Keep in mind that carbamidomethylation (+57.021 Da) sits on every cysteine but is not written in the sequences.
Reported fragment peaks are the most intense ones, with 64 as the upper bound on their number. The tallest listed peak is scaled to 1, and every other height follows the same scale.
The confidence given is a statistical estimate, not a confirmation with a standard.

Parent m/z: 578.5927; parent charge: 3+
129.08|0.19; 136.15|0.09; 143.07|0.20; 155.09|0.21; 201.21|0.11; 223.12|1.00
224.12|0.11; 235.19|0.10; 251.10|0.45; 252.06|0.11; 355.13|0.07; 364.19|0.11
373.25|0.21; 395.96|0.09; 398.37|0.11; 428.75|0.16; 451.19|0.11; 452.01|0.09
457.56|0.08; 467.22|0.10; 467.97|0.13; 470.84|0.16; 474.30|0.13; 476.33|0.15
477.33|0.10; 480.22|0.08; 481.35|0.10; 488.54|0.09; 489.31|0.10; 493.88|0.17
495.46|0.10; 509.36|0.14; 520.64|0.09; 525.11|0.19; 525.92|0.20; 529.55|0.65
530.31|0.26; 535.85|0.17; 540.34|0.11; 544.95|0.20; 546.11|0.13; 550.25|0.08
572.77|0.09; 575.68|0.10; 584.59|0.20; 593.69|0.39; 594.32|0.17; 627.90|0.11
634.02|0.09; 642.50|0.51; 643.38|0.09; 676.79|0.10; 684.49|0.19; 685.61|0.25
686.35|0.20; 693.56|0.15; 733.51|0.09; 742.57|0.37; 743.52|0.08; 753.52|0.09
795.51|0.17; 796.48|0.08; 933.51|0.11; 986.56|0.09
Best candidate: SYISPHSS(ph)PSHTPTR, 0.85; alternatively SYISPHS(ph)SPSHTPTR, 0.10
PTMs: phosphorylation on S8 | Calculated mass: 1732.7570 Da | Explained intensity: 39% | Protein: Autophagy-related protein 2 homolog B (ATG2B, Q96BY7) | Residues: 1576-1590 | Residues the ladder does not order: S1-Y2, P5-S8, P9-H11, P13-R15
Peaks accounted for (best match):
373.25,y3
474.30,y4
795.51,y7
398.37,y7^2
642.50,y11^2
742.57,y13^2
251.10,b2
364.19,b3
451.19,b4
355.13,y3-18
544.95,y10-98^2
693.56,y13-98^2
223.12,a2
593.69,y10^2 or y11-98^2
572.77,prec-18^3
136.15,imm. Y
796.48,y7 iso1

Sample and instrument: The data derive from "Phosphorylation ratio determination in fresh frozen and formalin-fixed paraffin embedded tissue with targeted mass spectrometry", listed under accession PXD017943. The sample analysed here came from Homo sapiens. Instrument | Orbitrap Fusion Lumos. Fragment tolerance: 0.5 m/z.